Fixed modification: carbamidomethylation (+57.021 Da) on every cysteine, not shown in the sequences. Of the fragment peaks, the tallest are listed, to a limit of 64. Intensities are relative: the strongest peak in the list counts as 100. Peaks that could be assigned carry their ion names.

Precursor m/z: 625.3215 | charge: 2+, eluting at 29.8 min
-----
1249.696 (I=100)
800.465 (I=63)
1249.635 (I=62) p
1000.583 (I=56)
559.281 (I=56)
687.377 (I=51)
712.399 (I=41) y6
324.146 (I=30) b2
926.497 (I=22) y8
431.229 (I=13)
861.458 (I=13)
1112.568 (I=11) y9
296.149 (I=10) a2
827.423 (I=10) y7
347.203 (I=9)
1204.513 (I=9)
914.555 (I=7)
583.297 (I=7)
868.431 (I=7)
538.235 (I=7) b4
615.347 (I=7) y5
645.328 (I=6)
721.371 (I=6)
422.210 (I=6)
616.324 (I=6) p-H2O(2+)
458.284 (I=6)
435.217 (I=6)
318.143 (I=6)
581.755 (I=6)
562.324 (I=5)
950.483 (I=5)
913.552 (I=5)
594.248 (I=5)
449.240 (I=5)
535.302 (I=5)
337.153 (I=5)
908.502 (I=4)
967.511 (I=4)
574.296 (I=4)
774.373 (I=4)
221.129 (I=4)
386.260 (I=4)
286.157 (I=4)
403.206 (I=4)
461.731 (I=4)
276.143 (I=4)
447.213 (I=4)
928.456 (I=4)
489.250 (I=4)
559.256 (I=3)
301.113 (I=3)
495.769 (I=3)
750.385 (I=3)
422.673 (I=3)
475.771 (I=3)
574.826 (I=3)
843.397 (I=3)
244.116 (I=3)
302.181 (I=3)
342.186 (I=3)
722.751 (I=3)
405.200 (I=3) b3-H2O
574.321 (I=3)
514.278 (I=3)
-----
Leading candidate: HWVDPTEPLR (confidence 0.99)
Modified residues: none; Formula: C57H84N16O16; Bonds covered: 5 of 9; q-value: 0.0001; Protein's organism: Caulobacter vibrioides; Measured neutral mass: 1248.628 Da; Stretches of unproven order: T6-R10
Looks chimeric with: TFSIIKPDATR (2+, m/z 624.85): 347.203 [y3], 449.240 [b4], 559.281 [y5], 562.324 [b5], 687.377 [y6], 800.465 [y7], 913.552 [y8], 1000.583 [y9]

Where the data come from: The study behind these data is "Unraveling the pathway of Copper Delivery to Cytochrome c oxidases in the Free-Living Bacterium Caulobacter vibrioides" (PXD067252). Organism(s): Caulobacter vibrioides NA1000. The sample: strain: NA1000; material: whole cells. Enzyme: trypsin. Data were collected on timsTOF Pro.